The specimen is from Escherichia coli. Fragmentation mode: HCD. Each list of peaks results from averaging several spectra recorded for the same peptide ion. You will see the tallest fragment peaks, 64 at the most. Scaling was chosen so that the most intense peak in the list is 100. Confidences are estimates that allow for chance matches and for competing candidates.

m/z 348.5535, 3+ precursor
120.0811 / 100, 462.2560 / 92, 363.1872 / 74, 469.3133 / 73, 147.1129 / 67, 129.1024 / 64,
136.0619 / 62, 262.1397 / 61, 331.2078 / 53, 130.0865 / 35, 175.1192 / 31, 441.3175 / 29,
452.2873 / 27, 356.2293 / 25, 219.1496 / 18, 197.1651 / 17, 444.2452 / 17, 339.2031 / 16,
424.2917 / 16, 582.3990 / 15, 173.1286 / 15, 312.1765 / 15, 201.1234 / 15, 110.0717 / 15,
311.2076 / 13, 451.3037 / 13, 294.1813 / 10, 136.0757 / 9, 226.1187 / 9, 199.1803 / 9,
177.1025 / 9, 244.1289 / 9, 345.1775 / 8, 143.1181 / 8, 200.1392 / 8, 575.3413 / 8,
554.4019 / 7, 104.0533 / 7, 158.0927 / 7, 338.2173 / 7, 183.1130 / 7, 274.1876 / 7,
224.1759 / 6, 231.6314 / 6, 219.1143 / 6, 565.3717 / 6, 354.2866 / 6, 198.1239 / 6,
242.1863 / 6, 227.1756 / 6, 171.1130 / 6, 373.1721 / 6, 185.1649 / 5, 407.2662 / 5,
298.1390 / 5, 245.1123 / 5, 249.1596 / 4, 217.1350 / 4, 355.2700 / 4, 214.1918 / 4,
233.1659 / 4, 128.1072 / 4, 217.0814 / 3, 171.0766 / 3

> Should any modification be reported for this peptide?
No, none.

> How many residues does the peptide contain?
9 residues long.

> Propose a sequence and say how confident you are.
KLNLLVTDK
ID confidence: very strong, 99%

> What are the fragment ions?
129.1024 = y1-H2O | 130.0865 = y1-NH3 | 147.1129 = y1 | 173.1286 = int(VT-CO) | 183.1130 = int(VT-H2O) | 199.1803 = int(LL-CO) | 201.1234 = int(VT) | 214.1918 = a2 | 217.0814 = int(TD) | 224.1759 = b2-H2O | 227.1756 = int(LL) | 231.6314 = y4²⁺ | 242.1863 = b2 | 244.1289 = y2-H2O | 245.1123 = y2-NH3 | 262.1397 = y2 | 338.2173 = b3-H2O | 339.2031 = b3-NH3 | 345.1775 = y3-H2O | 356.2293 = b3 | 363.1872 = y3 | 441.3175 = a4 | 444.2452 = y4-H2O | 451.3037 = b4-H2O | 452.2873 = b4-NH3 | 462.2560 = y4 | 469.3133 = b4 | 554.4019 = a5 | 565.3717 = b5-NH3 | 575.3413 = y5 | 582.3990 = b5

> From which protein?
Glutamine--tRNA ligase (glnS, P00962), residues 273 to 281.

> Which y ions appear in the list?
y1, y2, y3, y4 and y5.